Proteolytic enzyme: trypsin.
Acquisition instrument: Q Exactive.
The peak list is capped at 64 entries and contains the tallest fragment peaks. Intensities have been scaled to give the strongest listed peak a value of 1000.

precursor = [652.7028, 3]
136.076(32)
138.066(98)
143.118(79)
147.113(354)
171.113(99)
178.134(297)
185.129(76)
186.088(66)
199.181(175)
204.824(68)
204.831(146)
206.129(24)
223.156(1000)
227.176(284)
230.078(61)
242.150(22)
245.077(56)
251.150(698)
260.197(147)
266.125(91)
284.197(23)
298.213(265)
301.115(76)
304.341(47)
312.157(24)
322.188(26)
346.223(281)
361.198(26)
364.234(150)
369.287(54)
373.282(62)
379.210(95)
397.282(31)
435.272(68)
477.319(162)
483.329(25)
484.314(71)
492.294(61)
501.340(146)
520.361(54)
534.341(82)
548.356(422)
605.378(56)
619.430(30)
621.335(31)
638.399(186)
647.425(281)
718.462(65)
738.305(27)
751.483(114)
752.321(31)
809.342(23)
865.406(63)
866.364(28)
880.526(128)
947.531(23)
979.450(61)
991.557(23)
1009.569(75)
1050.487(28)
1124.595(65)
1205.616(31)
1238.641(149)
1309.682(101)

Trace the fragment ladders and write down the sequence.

Given a precursor m/z of 652.7028 and a charge of 3+, the neutral mass equals 1955.087 Da.

y series from the C-terminal end, starting value H2O + H+ (19.018):
y1 147.113: +128.095 = K
y2 260.197: +113.084 = L/I
y3 373.282: +113.085 = L/I
y4 501.340: +128.058 = Q
y5 638.399: +137.059 = H
y6 751.483: +113.084 = L/I
y7 880.526: +129.043 = E
y8 1009.569: +129.043 = E
y9 1124.595: +115.026 = D
y10 1238.641: +114.046 = N
y11 1309.682: +71.041 = A
Step from the final y ion to the whole peptide (MH+): 646.41 = residues left unassigned

b ladder as read from the N-terminus, with a proton (1.007) as the base:
b2 251.150: +250.143 = perhaps H + L/I (order unknown)
b3 364.234: +113.084 = L/I
b4 477.319: +113.085 = L/I
b5 548.356: +71.037 = A
b6 647.425: +99.069 = V
b7 718.462: +71.037 = A
b9 947.531: +229.069 = perhaps D + N (order unknown)
b11 1205.616: +258.085 = tentatively E + E

Putting the steps together: [250.143]LLAVANDEELHQLLK. This is not a full sequence. I and L are not distinguished.

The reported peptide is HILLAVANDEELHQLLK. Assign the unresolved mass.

- HI: calculated 250.143, observed 250.143
Calculated mass 1955.084 Da; observed 1955.087 Da.

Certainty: 0.99
Explained peaks:
- 143.118: internal AV-CO
- 147.113: y1+
- 171.113: internal AV
- 185.129: internal LA
- 186.088: internal AN
- 199.181: internal IL-CO
- 223.156: a2+
- 227.176: internal IL
- 230.078: internal ND
- 242.150: internal QL
- 245.077: internal DE
- 251.150: b2+
- 260.197: y2+
- 266.125: internal HQ
- 284.197: internal LAV
- 298.213: internal LLA
- 301.115: internal AND
- 346.223: b3-H2O+
- 364.234: b3+
- 373.282: y3+
- 379.210: internal LHQ
- 397.282: internal LLAV
- 477.319: b4+
- 483.329: y4-H2O+
- 484.314: y4-NH3+
- 492.294: internal LHQL
- 501.340: y4+
- 520.361: a5+
- 548.356: b5+
- 619.430: a6+
- 638.399: y5+
- 647.425: b6+
- 718.462: b7+
- 751.483: y6+
- 880.526: y7+
- 947.531: b9+
- 991.557: y8-H2O+
- 1009.569: y8+
- 1124.595: y9+
- 1205.616: b11+
- 1238.641: y10+
- 1309.682: y11+